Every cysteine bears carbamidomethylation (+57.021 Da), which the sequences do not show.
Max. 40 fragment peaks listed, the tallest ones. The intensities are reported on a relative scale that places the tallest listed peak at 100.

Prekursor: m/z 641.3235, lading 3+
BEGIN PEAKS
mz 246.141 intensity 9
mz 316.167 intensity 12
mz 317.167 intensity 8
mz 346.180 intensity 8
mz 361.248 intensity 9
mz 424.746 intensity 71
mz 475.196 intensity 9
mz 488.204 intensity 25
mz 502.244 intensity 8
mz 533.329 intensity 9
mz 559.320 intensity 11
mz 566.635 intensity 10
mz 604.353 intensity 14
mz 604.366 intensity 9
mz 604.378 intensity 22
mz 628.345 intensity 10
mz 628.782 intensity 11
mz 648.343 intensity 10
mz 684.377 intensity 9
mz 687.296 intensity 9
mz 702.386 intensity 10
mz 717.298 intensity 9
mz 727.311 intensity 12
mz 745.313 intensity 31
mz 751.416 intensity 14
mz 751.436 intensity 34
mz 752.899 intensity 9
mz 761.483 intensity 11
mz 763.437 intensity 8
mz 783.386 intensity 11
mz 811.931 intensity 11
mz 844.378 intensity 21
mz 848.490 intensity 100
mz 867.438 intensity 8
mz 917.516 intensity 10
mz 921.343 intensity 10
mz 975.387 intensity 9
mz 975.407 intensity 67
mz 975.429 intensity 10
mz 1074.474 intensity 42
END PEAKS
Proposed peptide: TEWKGDEEVPFAATLTK (0.90)
Modifications: none
Calculated monoisotopic mass: 1920.9469 Da
Intensity explained: 53%
From protein: CR-type domain-containing protein (NEF87_000991, A0ABY6HMQ9)
Protein positions: 99-115
Organism: Candidatus Lokiarchaeum
Measured neutral mass: 1920.949 Da
Residues the ladder does not order: T1-E8, A13-T14, L15-K17
Assignments: 848.490 -> y8 | 424.746 -> y8++ | 975.407 -> b8 | 1074.474 -> b9 | 751.436 -> y7 | 488.204 -> b8++ | 316.167 -> internal PFA | 604.366 -> y6 | 361.248 -> y3 | 533.329 -> y5

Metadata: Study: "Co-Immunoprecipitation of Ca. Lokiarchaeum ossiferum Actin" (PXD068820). The material is from Candidatus Lokiarchaeum ossiferum. Conditions of this sample: material: formaldehyde-crosslinked cell lysate; treatment: anti-Lokiactin antibody pull-down; extract: immunoprecipitation, on-bead digest. The digestion used trypsin. Analysis was carried out on timsTOF HT.